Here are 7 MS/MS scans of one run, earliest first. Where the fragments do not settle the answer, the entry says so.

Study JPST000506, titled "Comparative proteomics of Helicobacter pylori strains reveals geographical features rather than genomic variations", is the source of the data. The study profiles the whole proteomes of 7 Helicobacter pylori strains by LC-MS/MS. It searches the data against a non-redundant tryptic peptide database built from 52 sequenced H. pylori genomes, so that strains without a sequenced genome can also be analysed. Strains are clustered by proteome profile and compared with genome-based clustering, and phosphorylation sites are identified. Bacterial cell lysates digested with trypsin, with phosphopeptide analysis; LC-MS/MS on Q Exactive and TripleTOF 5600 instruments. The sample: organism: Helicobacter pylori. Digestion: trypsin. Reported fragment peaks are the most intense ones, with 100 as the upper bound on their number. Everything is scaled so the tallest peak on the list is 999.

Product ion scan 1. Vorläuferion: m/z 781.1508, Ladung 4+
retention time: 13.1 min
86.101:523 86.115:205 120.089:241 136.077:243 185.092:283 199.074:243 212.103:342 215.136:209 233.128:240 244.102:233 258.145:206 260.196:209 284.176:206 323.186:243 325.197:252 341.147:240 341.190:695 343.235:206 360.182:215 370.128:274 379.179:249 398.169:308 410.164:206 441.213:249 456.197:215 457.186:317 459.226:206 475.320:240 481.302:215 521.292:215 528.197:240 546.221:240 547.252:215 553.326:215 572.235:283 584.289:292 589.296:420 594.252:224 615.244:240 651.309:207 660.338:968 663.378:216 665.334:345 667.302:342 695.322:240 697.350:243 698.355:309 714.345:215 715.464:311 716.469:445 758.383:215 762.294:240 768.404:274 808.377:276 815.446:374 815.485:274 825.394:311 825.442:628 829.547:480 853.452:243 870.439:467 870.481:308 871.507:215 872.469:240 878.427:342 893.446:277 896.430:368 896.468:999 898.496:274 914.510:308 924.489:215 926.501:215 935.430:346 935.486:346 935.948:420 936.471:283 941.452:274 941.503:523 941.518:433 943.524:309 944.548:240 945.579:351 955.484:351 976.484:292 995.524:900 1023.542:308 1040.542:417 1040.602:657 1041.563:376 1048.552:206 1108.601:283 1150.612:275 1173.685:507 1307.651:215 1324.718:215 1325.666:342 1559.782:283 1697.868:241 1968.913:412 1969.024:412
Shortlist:
* APYTDLPIAVLVNGGSASASEIVAGALQDH(cam)K (35%)
Measured neutral mass: 3120.574 Da
Peak labels: 341.190 is y2, 584.289 is y4, 697.350 is y5, 233.128 is y5³⁺, 768.404 is y6, 896.468 is y8, 995.524 is y9, 1108.601 is y10, 698.355 is y13²⁺, 1697.868 is y17, 758.383 is b7, 1041.563 is b10, 323.186 is y2-H2O, 1307.651 is y12-NH3, 853.452 is b8-H2O, 924.489 is b9-H2O, 1023.542 is b10-H2O, 136.077 is Y immonium

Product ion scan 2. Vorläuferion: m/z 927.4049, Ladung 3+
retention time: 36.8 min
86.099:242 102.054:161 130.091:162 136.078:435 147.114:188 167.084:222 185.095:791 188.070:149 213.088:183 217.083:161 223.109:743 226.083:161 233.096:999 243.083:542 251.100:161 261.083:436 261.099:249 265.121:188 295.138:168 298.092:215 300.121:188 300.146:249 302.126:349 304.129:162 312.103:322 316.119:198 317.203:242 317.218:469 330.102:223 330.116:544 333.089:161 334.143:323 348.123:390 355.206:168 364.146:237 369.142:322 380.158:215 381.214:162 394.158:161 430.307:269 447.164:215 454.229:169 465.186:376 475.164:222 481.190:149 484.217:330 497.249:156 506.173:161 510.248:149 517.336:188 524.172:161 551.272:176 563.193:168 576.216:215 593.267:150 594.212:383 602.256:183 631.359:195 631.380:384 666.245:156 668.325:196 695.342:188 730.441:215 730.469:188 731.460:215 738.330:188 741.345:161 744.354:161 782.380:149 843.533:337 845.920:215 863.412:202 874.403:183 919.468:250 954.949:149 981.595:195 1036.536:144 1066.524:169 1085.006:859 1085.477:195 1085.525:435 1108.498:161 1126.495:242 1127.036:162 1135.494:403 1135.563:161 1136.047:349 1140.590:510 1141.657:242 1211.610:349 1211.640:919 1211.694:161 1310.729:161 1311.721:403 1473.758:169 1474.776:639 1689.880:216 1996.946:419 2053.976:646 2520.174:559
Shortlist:
* EMSYTN(deam)GC(cam)FSEYVAC(cam)HIVNSLGLK (90%)
Precursor error: -13.0 ppm | Source protein: Serine/threonine-protein kinase CtkA (ctkA, Q9ZKJ5) | Position in protein: 47-70 | Measured neutral mass: 2779.193 Da
Peak labels: 147.114 is y1, 317.218 is y3, 430.307 is y4, 517.336 is y5, 631.380 is y6, 730.441 is y7, 843.533 is y8, 1211.640 is y11, 1310.729 is y12, 1689.880 is y15, 1996.946 is y17, 2053.976 is y18, 1085.006 is y19²⁺, 2520.174 is y22, 348.123 is b3, 1127.036 is y20-NH3²⁺, 243.083 is b2-H2O, 330.116 is b3-H2O, 594.212 is b5-H2O, 102.054 is a1, 233.096 is a2, 333.089 is internal-N(deam)GC(cam), 510.248 is internal-C(cam)HIV, 86.099 is L/I immonium, 136.078 is Y immonium

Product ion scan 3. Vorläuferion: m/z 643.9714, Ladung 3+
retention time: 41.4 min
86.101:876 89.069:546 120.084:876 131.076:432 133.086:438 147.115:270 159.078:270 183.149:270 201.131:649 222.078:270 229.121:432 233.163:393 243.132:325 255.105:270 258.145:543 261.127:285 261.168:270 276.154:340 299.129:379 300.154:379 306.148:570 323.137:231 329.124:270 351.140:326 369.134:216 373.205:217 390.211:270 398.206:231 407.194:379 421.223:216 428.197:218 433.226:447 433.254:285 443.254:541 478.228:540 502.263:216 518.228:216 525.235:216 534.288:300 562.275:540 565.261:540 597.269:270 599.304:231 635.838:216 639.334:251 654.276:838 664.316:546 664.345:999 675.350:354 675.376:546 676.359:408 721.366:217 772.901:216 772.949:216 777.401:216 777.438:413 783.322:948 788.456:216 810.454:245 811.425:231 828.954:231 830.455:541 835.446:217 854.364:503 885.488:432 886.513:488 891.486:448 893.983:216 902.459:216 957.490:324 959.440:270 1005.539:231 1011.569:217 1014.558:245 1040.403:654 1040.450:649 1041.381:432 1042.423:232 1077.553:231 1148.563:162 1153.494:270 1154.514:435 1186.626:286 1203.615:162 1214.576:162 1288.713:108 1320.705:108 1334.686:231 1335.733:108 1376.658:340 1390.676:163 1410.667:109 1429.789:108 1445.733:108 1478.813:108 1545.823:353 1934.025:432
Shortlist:
* (carb)-HMGWVEAADLIVSAMEK (85%)
Precursor error: -10.4 ppm | Source protein: Isocitrate dehydrogenase [NADP] (icd, P56063) | Position in protein: 375-391 | Measured neutral mass: 1928.892 Da
Peak labels: 147.115 is y1, 276.154 is y2, 407.194 is y3, 478.228 is y4, 565.261 is y5, 664.345 is y6, 1005.539 is y9, 369.134 is b3, 654.276 is b5, 783.322 is b6, 854.364 is b7, 1153.494 is b10, 258.145 is y2-H2O, 772.901 is y14-NH3²⁺, 300.154 is internal-VEA

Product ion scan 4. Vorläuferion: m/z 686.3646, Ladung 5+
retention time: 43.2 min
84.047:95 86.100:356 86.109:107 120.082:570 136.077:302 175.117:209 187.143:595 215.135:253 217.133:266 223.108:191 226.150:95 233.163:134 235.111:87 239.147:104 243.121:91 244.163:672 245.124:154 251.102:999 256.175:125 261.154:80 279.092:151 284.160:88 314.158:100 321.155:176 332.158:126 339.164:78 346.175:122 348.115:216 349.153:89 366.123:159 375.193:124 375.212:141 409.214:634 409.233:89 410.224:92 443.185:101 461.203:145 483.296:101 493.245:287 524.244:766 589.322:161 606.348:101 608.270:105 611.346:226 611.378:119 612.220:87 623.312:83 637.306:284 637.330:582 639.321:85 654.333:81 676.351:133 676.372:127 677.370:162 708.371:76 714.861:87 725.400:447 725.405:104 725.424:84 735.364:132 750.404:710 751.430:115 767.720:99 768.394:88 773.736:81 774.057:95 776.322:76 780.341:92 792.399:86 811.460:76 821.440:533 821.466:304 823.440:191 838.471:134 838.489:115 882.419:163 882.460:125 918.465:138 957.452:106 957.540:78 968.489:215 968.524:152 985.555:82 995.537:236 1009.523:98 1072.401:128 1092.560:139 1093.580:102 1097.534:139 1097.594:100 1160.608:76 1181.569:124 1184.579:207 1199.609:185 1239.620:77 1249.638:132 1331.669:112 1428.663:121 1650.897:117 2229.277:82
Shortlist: unassigned
Measured neutral mass: 3426.787 Da

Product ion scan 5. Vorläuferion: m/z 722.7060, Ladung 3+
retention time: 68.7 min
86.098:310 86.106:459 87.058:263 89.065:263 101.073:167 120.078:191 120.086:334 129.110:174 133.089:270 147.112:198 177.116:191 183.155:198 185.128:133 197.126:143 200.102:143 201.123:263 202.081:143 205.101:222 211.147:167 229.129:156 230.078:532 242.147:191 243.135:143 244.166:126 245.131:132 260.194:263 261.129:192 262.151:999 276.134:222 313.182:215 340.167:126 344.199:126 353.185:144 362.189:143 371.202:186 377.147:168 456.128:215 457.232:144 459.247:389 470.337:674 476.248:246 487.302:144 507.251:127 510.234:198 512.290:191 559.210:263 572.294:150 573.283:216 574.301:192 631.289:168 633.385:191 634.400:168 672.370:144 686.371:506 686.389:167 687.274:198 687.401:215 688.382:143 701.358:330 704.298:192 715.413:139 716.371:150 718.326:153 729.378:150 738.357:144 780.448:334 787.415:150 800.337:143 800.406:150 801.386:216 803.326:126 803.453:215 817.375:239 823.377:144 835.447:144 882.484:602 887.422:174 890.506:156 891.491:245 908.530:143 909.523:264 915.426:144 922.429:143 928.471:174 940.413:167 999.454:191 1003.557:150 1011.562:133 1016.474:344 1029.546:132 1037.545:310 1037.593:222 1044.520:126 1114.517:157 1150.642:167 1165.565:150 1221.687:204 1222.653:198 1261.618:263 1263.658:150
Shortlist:
* NN(deam)FQAQIQALEQFYPIIK (70%)
* N(deam)NFQAQIQALEQFYPIIK (30%)
Measured neutral mass: 2165.096 Da
Peak labels for the first candidate: 147.112 is y1, 260.194 is y2, 470.337 is y4, 633.385 is y5, 908.530 is y7, 1150.642 is y9, 1221.687 is y10, 230.078 is b2, 377.147 is b3, 704.298 is b6, 817.375 is b7, 1016.474 is b9, 891.491 is y7-NH3, 559.210 is b5-NH3, 687.274 is b6-NH3, 999.454 is b9-NH3, 202.081 is a2, 86.098 is L/I immonium

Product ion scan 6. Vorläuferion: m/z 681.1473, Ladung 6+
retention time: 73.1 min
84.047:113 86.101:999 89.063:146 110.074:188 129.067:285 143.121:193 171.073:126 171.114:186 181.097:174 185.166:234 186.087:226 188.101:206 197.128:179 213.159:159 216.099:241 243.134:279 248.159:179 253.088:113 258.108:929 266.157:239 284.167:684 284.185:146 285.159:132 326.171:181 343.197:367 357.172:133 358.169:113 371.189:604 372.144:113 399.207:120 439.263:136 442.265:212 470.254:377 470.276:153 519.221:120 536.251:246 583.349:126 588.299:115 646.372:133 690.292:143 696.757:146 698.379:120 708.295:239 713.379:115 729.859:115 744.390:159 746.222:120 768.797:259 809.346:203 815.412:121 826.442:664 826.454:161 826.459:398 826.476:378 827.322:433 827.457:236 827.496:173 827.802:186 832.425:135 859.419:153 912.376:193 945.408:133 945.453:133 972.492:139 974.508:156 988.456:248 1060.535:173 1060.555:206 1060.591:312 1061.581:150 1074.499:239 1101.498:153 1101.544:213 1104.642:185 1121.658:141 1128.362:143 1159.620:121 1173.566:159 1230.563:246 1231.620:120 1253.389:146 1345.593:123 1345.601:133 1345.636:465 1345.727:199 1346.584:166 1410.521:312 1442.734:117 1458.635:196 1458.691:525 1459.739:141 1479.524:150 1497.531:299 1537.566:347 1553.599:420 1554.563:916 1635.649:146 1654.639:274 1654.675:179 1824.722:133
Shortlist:
* GAEIVLDGVEYMVLELEDILGIVGSGS(fo)C(cam)C(cam)HTNSHDHK (15%)
* GAEIVLDGVEYMVLELEDILGIVGSGSC(cam)C(cam)HTNS(fo)HDHK (15%)
Measured neutral mass: 4080.840 Da
Peak labels for the first candidate: 284.167 is y2, 536.251 is y4, 1410.521 is y11, 1554.563 is y13, 912.376 is y16²⁺, 129.067 is b2, 258.108 is b3, 371.189 is b4, 470.254 is b5, 583.349 is b6, 698.379 is b7, 519.221 is y4-NH3, 696.757 is y11-H2O²⁺, 1537.566 is y13-NH3, 768.797 is y13-H2O²⁺, 343.197 is a4, 442.265 is a5

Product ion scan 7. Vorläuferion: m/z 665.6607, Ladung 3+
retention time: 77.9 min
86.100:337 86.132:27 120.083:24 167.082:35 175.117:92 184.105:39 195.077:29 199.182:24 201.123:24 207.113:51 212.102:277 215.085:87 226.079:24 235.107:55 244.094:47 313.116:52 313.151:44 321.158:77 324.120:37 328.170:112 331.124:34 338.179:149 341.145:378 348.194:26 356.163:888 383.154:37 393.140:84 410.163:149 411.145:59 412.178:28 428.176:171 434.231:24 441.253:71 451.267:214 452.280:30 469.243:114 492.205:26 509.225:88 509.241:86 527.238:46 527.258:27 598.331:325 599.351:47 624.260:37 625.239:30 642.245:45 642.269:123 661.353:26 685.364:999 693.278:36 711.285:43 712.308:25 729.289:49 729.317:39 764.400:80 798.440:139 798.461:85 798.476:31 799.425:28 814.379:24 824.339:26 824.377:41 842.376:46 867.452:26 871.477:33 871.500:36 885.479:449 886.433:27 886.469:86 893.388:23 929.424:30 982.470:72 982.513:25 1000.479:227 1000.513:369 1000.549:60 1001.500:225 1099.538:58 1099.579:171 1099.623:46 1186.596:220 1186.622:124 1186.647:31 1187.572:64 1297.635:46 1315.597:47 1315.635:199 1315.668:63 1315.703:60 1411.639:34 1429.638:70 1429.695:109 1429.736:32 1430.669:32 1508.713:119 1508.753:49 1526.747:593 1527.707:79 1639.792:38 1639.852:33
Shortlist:
* C(pyrocam)VLLPNESVDSLSFLYR (70%)
Measured neutral mass: 1993.960 Da
Peak labels: 175.117 is y1, 338.179 is y2, 451.267 is y3, 598.331 is y4, 685.364 is y5, 798.461 is y6, 885.479 is y7, 1000.513 is y8, 1099.579 is y9, 1186.622 is y10, 1315.668 is y11, 1429.695 is y12, 1526.747 is y13, 1639.852 is y14, 356.163 is b3, 469.243 is b4, 321.158 is y2-NH3, 434.231 is y3-NH3, 982.513 is y8-H2O, 1297.635 is y11-H2O, 1508.753 is y13-H2O, 1527.707 is b14-NH3, 1639.792 is b15-H2O, 215.085 is a2, 328.170 is a3, 441.253 is a4, 201.123 is internal-SL, 207.113 is internal-SF-CO, 212.102 is internal-PN, 235.107 is internal-SF, 244.094 is internal-NE, 313.116 is internal-NES-H2O, 331.124 is internal-NES, 341.145 is internal-PNE, 348.194 is internal-LSF, 428.176 is internal-PNES, 642.269 is internal-PNESVD, 120.083 is F immonium